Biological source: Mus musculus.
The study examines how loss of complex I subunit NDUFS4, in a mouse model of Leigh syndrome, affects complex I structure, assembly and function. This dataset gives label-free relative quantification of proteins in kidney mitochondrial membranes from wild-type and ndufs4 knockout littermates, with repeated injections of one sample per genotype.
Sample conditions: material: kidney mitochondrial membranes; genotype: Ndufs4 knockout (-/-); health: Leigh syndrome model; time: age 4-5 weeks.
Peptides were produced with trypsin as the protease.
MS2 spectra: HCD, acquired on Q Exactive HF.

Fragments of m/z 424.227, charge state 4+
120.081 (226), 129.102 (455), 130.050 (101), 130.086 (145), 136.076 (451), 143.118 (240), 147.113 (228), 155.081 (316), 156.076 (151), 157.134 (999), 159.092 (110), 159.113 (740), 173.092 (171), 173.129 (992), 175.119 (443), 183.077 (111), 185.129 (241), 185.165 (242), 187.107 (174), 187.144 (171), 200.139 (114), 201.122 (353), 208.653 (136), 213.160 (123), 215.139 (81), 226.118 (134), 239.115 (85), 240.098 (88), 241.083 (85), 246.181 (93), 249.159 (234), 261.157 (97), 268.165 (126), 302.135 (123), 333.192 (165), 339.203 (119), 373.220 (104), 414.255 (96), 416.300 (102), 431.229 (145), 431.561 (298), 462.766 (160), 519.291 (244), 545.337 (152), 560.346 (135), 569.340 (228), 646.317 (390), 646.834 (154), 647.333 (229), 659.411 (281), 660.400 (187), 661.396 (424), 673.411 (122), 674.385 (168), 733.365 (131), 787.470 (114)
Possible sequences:
  EAAIQQEHLEELKR: strong, 90%
Mods: none
Molecular formula: C72H120N22O25
Intensity explained: 16%
Bonds covered: 6 of 13
Protein: Mitochondrial proton/calcium exchanger protein (Letm1, Q9Z2I0)
Order not fixed by the main ion series: E1-E7, L12-K13
Peak assignments: a2 173.092, y1 175.119, b2-H2O 183.077, y3-NH3++ 200.139, y3++ 208.653, y3 416.300, y7++ 462.766, y4 545.337, y10-NH3++ 646.834, y10-NH3++ isotope 647.333, y5 674.385, y6 787.470